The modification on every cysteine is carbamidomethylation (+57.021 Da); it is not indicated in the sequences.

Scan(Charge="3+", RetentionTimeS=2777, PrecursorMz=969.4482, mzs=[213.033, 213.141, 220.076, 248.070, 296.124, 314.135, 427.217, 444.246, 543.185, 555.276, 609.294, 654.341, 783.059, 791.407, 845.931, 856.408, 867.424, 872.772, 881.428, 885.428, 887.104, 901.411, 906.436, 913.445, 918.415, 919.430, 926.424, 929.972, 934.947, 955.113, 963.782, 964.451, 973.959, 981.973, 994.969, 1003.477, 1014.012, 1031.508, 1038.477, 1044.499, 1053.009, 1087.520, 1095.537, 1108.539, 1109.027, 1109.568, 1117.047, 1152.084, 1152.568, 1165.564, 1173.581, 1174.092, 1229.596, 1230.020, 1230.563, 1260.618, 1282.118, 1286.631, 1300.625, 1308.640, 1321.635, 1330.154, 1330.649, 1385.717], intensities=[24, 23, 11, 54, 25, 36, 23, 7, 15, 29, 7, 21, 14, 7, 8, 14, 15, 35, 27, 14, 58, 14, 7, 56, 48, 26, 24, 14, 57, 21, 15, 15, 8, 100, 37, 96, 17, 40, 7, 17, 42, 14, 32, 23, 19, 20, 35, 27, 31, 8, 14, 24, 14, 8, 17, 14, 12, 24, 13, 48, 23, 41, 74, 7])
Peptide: SCPSELQVHGTGGVVACK(+43.01)SACEAFRR (35%); alternatively something else (65%)
Measured neutral mass: 2905.323 Da
Fragment assignments:
y18(2+)	1003.477
y24(2+) isotope	1330.649
y24(3+)	887.104
y17(2+)	934.947
b2	248.070
y19(2+)	1053.009
y24(2+)	1330.154
y18-17(2+)	994.969
int PSE	314.135
y20(2+)	1117.047
int PSELQ	555.276
int PSE-18	296.124
y21(2+) isotope	1174.092
y24-17(2+)	1321.635
int PSEL	427.217
int PSELQV	654.341
y19-17(2+)	1044.499
b5-18	543.185
precursor-17(3+)	963.782
y22-17(2+)	1229.596
y21(2+)	1173.581
b8	901.411
a2	220.076
y16(2+)	906.436
b9	1038.477

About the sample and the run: The sample was prepared from Dreissena polymorpha. The digesting enzyme was trypsin. Instrument used: Q Exactive.